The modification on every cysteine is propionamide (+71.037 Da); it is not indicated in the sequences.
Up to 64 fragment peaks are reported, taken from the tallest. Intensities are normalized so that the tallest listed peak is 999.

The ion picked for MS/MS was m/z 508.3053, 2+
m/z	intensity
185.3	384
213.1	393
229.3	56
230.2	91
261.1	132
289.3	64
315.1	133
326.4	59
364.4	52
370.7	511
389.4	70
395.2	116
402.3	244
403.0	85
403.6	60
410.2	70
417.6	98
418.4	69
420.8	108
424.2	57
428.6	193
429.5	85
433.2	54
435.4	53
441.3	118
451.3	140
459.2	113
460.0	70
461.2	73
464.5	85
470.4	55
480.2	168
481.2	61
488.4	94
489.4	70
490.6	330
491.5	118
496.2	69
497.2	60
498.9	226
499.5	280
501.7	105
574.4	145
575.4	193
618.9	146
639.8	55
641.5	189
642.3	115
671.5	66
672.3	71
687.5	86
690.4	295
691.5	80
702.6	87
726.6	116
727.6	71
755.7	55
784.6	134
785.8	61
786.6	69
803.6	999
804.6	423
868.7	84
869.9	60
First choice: LVLDSVKLE
Probability correct: 99%
Elemental formula: C46H82N10O15
Theoretical neutral mass: 1014.5961 Da
Precursor mass error: -0.1 ppm
Share of listed intensity explained: 44%
Backbone bonds with an ion: 7 of 8
Protein match: Tubulin-specific chaperone A (TBCA, O75347)
Taxon: Homo sapiens
Cleavage: one end was not made by the enzyme
Fragment matches: 185.3: a2, 213.1: b2, 261.1: y2, 326.4: b3, 389.4: y3, 402.3: y7++, 441.3: b4, 470.4: y4-H2O, 488.4: y4, 499.5: parent-H2O++, 575.4: y5, 672.3: y6-H2O, 690.4: y6, 691.5: y6 isotope, 803.6: y7, 804.6: y7 isotope, 868.7: b8

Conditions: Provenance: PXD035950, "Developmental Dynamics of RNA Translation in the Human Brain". The sample was prepared from Homo sapiens. Conditions of this sample: material: neurons. The sample was digested using trypsin. Precursors were fragmented using CID; instrument: LTQ Orbitrap Velos. Fragment tolerance: 0.5 m/z.